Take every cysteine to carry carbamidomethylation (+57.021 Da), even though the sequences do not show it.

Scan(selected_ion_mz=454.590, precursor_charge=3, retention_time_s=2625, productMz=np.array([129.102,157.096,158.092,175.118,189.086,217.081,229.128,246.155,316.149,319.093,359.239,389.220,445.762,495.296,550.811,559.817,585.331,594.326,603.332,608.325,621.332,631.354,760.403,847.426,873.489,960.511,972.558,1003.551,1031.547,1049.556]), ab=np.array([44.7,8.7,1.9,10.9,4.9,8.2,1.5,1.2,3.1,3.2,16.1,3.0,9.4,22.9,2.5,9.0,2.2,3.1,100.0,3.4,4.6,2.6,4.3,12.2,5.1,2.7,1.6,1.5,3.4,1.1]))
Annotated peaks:
- a2+, 129.102
- b2+, 157.096
- y1-NH3+, 158.092
- y1+, 175.118
- int. SE-CO, 189.086
- int. SE, 217.081
- y2-NH3+, 229.128
- y2+, 246.155
- int. VSE, 316.149
- y3+, 359.239
- y6++, 389.220
- y7++, 445.762
- y8++, 495.296
- y9-H2O++, 550.811
- y9++, 559.817
- b11++, 594.326
- y10++, 603.332
- y5+, 621.332
- y6-NH3+, 760.403
- y7-NH3+, 873.489
- y8-NH3+, 972.558
Peptide: GVSEVLRFDLAR
Chance of being right: 99%
Bond coverage: 9 of 11; Source protein: Short chain dehydrogenase (MSMEG_1011, A0QR74); Residues: 169-180; Protein's organism: Mycolicibacterium smegmatis; Precursor neutral mass: 1360.748 Da; Order not fixed by the main ion series: G1-V2, F8-D9

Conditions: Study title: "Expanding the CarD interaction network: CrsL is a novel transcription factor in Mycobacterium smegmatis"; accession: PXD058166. Source organism: Mycolicibacterium smegmatis. Peptides were generated by digestion with trypsin. MS instrument: Orbitrap Fusion Lumos | fragmentation: HCD.